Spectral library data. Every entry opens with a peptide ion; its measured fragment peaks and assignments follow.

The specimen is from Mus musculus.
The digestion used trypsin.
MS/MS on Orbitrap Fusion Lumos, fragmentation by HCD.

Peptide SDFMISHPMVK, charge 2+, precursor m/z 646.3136
120.0805 56 imm F
129.1021 36 y1-H2O
147.1131 13 y1
156.0096 25
175.1192 32
175.3194 14
176.8907 15
178.2615 100
197.4431 14
210.0244 25
216.0462 14
225.0978 24
244.1665 98
272.1254 40
350.1356 42 b3
376.0760 16
436.1606 22
474.2751 52 y4
488.2878 24
603.3747 17
613.8744 20
626.3052 40
626.6375 33
634.9628 28
635.2978 24
638.3332 16
655.3218 28
698.3663 45 y6
719.8408 34
738.3943 21
754.4091 41
775.3367 18
784.3660 25
787.4075 51
810.9585 21
811.4491 48 y7
831.4288 26
839.3931 20
942.4871 23 y8
1198.4674 18
Chance of being right: 99%